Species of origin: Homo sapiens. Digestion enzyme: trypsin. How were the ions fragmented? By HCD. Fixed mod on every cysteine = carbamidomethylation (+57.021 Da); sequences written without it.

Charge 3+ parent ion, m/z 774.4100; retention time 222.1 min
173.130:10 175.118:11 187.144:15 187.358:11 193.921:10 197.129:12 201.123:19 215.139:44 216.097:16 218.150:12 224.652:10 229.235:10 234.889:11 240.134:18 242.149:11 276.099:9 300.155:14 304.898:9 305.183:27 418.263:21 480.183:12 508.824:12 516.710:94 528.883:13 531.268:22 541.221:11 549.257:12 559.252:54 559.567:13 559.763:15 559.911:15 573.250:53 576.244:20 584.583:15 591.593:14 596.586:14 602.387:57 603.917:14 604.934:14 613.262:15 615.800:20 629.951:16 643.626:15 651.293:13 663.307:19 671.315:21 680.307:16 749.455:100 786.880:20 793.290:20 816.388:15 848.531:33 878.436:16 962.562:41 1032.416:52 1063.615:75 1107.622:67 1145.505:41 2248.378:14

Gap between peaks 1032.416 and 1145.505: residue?
Observed difference: 113.089. Matching residue: leucine or isoleucine (L/I). Residue mass: 113.084.

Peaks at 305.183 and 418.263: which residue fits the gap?
With a residue mass of 113.084, leucine or isoleucine (L/I) matches the gap of 113.080.

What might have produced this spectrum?
- [Gln->pyro-Glu]-QKPGHPECDILTNVFAILSAK [0.90]

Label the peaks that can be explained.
{"187.144": "int. LT-CO", "197.129": "int. LT-H2O", "201.123": "y2-NH3", "215.139": "int. LT", "216.097": "int. TN", "218.150": "y2", "240.134": "b2", "305.183": "y3", "418.263": "y4", "516.710": "b9 2+", "531.268": "b5", "573.250": "b10 2+", "602.387": "y6", "671.315": "b12-H2O 2+", "749.455": "y7", "786.880": "b14 2+", "848.531": "y8", "962.562": "y9", "1032.416": "b9", "1063.615": "y10", "1145.505": "b10"}